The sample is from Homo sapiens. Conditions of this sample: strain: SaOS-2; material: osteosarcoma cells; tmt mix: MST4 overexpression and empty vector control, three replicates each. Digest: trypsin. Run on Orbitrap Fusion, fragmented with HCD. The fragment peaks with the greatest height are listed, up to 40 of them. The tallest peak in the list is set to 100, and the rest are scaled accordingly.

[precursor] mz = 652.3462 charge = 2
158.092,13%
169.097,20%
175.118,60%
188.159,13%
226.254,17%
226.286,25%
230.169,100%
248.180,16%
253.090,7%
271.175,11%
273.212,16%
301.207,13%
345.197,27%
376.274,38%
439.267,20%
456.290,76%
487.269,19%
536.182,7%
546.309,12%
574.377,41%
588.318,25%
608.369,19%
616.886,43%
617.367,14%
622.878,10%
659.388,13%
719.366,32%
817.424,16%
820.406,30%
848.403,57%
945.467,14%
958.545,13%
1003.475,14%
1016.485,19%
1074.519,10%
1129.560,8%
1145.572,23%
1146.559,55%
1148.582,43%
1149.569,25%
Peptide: (+229.16)-AGETMEPALR
How sure: high
Molecular formula: C52[13C]4H95N14[15N]O18S | Calculated mass: 1302.6805 Da | Precursor error: -2.0 ppm | Intensity explained: 53% | Cleavages seen: 8 of 9 | Organism: Homo sapiens | Residues whose order the peaks leave open: G2-E3
Annotation:
158.092,13% [y1-NH3]
169.097,20% [unassigned]
175.118,60% [y1]
188.159,13% [unassigned]
226.254,17% [unassigned]
226.286,25% [unassigned]
230.169,100% [cleaved tag]
248.180,16% [unassigned]
253.090,7% [unassigned]
271.175,11% [y2-NH3]
273.212,16% [a1]
301.207,13% [b1]
345.197,27% [unassigned]
376.274,38% [unassigned]
439.267,20% [y4-NH3]
456.290,76% [y4]
487.269,19% [b3]
536.182,7% [unassigned]
546.309,12% [unassigned]
574.377,41% [unassigned]
588.318,25% [b4]
608.369,19% [unassigned]
616.886,43% [unassigned]
617.367,14% [unassigned]
622.878,10% [unassigned]
659.388,13% [unassigned]
719.366,32% [b5]
817.424,16% [y7]
820.406,30% [a6]
848.403,57% [b6]
945.467,14% [b7]
958.545,13% [unassigned]
1003.475,14% [y9]
1016.485,19% [b8]
1074.519,10% [unassigned]
1129.560,8% [b9]
1145.572,23% [unassigned]
1146.559,55% [unassigned]
1148.582,43% [unassigned]
1149.569,25% [unassigned]